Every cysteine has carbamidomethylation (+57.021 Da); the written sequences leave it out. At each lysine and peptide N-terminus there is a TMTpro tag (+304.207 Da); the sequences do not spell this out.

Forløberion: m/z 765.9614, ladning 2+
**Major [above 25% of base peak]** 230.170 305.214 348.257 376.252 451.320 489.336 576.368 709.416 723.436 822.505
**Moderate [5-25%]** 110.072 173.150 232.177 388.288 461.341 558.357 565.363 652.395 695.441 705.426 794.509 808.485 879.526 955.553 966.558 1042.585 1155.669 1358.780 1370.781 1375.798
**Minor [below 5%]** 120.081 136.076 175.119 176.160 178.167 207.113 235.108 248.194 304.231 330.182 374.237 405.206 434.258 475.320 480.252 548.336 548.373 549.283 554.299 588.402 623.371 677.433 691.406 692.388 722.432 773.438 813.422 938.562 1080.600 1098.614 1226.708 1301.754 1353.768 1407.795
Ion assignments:
b1 376.252
y4 709.416
b2 489.336
cleaved tag 305.214
b3 576.368
b4 723.436
a1 348.257
y1 451.320
b5 822.505
y5 808.485
b4-H2O 705.426
y2 565.363
y7 1042.585
a4 695.441
y3 652.395
y6 955.553
a2 461.341
b6 879.526
b3-H2O 558.357
y8 1155.669
a5 794.509
b7 966.558
b8 1080.600
imm F 120.081
y4-H2O 691.406
a3 548.373
SF internal 235.108
a7 938.562
y2-NH3 548.336
y4-NH3 692.388
SF-CO internal 207.113
Top hit: AISFVGSNK (99%)
Mods: only the fixed ones; Elemental formula: C57[13C]14H117N13[15N]4O19; Mass error: +1.3 ppm; Share of listed intensity explained: 76%; Backbone bonds with an ion: 8 of 8; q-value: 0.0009; Taxon: Homo sapiens; Precursor neutral mass: 1529.908 Da; Order not fixed by the main ion series: none

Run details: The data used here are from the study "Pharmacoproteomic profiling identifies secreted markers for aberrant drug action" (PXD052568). The sample analysed here came from Homo sapiens. The study profiled the effects of 46 drugs and 8 tool compounds with different levels of liver-injury concern on the secretome of HepaRG hepatocyte-like cells, using TMT-based proteomics. Intracellular thermal proteome profiling was used to link dysregulated mechanisms to extracellular markers. Conditions of this sample: strain: HepaRG. Peptides were generated by digestion with trypsin.